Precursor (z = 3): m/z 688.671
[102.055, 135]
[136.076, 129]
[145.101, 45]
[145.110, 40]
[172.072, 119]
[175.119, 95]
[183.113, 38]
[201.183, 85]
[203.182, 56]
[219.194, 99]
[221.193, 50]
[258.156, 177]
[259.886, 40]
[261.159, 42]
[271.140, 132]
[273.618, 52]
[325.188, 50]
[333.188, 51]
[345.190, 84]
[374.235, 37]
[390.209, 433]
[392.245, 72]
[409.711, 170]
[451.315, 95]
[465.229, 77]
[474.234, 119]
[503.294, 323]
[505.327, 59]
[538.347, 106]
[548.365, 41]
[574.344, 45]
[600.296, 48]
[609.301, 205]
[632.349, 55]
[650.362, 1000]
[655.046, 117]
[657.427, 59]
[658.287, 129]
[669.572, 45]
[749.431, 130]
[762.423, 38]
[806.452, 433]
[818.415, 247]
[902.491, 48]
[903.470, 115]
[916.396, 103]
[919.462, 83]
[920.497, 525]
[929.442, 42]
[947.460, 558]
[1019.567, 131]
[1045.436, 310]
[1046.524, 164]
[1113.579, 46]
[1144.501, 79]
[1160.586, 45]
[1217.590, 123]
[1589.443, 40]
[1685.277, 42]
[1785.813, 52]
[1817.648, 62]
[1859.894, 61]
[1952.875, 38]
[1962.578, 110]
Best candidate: (itraq8)-SLS(ph)DEEVNGVFLGGTR (0.98)
Chemical formula: C78[13C]7H139N23[15N]O33P | Share of listed intensity explained: 68% | Bond coverage: 12 of 15 | Precursor neutral mass: 2062.991 Da | Order not fixed by the main ion series: S3-E5, G14-T15
Fragment ions: 175.119 y_1+ | 333.188 y_3+ | 390.209 y_4+ | 503.294 y_5+ | 650.362 y_6+ | 749.431 y_7+ | 806.452 y_8+ | 920.497 y_9+ | 1019.567 y_10+ | 392.245 b_1+ | 505.327 b_2+ | 916.396 b_5+ | 1045.436 b_6+ | 1144.501 b_7+ | 258.156 y_2-H2O+ | 632.349 y_6-H2O+ | 902.491 y_9-H2O+ | 903.470 y_9-NH3+ | 818.415 b_5-H3PO4+ | 947.460 b_6-H3PO4+ | 1046.524 b_7-H3PO4+ | 1217.590 b_9-H3PO4+ | 172.072 internal NG | 261.159 internal FL | 271.140 internal VNG | 102.055 immonium E

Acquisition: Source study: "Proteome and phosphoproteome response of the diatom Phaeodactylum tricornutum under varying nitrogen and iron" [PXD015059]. The biological source of the sample is Phaeodactylum tricornutum. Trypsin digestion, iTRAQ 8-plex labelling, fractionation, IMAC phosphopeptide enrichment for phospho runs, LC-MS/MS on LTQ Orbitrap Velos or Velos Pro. The sample: material: cells; fraction: fraction 2. Run on LTQ Orbitrap Velos.